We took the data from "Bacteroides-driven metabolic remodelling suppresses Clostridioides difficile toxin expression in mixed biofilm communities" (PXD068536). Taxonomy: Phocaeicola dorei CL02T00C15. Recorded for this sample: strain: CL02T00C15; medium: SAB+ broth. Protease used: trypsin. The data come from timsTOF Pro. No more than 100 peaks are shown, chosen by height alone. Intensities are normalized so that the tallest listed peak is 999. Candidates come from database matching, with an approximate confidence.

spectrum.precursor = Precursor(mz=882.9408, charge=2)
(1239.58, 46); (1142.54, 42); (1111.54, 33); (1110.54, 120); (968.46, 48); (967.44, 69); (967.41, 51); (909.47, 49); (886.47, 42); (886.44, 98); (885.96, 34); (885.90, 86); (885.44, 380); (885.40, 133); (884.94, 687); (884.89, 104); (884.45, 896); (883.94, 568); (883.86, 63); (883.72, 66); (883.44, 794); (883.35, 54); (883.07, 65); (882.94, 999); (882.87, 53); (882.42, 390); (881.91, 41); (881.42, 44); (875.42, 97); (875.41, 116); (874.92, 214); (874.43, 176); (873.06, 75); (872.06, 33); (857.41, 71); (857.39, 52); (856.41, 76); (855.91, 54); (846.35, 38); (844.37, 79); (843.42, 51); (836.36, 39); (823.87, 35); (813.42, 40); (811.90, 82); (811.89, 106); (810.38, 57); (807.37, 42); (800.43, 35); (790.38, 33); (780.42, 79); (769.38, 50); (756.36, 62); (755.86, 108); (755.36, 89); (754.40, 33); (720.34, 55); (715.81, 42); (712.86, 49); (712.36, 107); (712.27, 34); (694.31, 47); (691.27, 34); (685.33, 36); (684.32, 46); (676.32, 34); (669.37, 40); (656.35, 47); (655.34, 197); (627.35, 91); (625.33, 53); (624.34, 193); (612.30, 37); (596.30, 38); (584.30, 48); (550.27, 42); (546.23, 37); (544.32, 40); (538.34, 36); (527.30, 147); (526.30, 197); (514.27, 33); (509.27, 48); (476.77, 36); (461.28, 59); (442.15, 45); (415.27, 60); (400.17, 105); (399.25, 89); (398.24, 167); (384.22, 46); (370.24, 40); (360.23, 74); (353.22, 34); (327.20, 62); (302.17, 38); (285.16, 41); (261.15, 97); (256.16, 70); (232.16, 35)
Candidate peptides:
  AAIAAQEGGSEGVYTVNK	99%
Mods: none; Chemical formula: C75H121N21O28; Error: -1.1 ppm; Intensity explained: 53%; Bond coverage: 14 of 17; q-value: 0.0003; Neutral mass: 1763.867 Da
Peak labels: 256.16 b3, 261.15 y2, 327.20 b4, 360.23 y3, 370.24 a5, 384.22 internal-IAAQ, 398.24 b5, 461.28 y4, 509.27 b6-NH3, 526.30 b6, 624.34 y5, 627.35 a7, 655.34 b7, 684.32 y13^2+, 712.36 b8, 755.36 y15^2+, 755.86 y15^2+ isotope, 756.36 y15^2+ 2nd isotope, 769.38 b9, 780.42 y7, 811.90 y16^2+, 856.41 b10, 857.41 b10 isotope, 874.43 parent-NH3^2+, 882.94 parent^2+, 883.44 parent^2+ isotope, 883.94 parent^2+ 2nd isotope, 884.45 parent^2+ 3rd isotope, 909.47 y8, 967.44 b11-H2O, 1110.54 y11, 1111.54 y11 isotope, 1239.58 y12